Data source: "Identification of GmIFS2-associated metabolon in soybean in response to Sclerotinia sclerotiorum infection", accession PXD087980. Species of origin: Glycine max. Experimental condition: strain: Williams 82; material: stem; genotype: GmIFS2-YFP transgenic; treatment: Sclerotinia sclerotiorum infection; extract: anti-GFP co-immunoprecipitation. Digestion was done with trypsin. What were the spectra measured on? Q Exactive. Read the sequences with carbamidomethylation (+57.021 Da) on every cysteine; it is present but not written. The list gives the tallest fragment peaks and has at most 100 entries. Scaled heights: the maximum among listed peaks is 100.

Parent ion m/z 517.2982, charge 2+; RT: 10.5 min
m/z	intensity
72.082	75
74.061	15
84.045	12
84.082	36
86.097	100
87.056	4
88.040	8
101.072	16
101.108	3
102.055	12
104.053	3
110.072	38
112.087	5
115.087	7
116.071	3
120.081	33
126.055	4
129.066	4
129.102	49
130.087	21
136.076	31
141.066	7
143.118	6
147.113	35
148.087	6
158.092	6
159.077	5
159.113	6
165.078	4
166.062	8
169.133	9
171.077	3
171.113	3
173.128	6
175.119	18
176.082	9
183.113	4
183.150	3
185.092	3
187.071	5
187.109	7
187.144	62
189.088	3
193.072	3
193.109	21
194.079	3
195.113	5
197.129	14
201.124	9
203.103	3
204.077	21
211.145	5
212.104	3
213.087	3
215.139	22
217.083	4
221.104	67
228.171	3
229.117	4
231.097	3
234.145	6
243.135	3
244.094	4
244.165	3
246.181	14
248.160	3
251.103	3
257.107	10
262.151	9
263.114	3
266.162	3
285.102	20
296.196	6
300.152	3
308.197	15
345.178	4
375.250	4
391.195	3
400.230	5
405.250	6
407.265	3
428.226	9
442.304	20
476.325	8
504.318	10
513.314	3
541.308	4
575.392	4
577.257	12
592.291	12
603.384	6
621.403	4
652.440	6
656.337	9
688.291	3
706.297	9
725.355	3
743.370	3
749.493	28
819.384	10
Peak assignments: 147.11: y1, 246.18: y2, 442.30: y4, 652.44: y6, 749.49: y7, 375.25: y7^2, 285.10: b2, 592.29: b5, 345.18: b6^2, 129.10: y1-H2O, 130.09: y1-NH3, 228.17: y2-H2O, 221.10: b2-CH4SO, 257.11: a2, 296.20: internal PVV, 308.20: internal PPL, 405.25: internal PPLP, 407.27: internal PLPV, 504.32: internal PPLPV, 603.38: internal PPLPVV, 72.08: V immonium, 84.08: K-NH3 immonium, 86.10: L/I immonium, 101.11: K immonium, 104.05: M immonium, 110.07: H immonium
Shortlist:
1) M[Oxidation]HPPLPVVK	98%
Mass error: +2.7 ppm
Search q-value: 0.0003
Precursor neutral mass: 1032.582 Da
Order taken from the database: M1-H2, P4-L5